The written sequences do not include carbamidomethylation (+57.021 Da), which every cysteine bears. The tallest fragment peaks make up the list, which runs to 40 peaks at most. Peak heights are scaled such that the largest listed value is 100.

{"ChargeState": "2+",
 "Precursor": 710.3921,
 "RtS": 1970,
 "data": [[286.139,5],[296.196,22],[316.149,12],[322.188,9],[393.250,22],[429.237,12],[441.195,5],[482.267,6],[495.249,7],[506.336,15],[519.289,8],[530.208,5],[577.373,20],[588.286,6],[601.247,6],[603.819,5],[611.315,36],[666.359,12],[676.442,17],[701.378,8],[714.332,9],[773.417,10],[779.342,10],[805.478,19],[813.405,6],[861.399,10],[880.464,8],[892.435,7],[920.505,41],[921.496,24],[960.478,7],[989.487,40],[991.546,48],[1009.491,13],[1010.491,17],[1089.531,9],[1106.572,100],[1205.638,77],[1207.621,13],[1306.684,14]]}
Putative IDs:
1. LTVDADEVALFVK | firm, 99%
PTMs: none
Chemical formula: C65H106N14O21
Theoretical neutral mass: 1418.7657 Da
Precursor mass error: +2.8 ppm
Cleavages seen: 10 of 12
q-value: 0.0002
Protein match: Antifreeze protein (MXAN_5582, Q1D0V2)
Species: Myxococcus xanthus
Measured neutral mass: 1418.770 Da
Fragment matches: int(VDA) (286.139), b3-H2O (296.196), int(TVD) (316.149), y3 (393.250), b4 (429.237), b5-H2O (482.267), y4 (506.336), y5 (577.373), y6 (676.442), p-H2O++ (701.378), y7 (805.478), y8 (920.505), y9 (991.546), y10-NH3 (1089.531), y10 (1106.572), y11 (1205.638), y12 (1306.684)

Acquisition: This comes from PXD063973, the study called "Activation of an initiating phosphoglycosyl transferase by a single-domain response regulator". Species: Myxococcus xanthus DK 1622. Sample details: strain: DK1622 background; material: cells. The proteins had been digested by trypsin. MS instrument: Orbitrap Exploris 480 | fragmentation: HCD.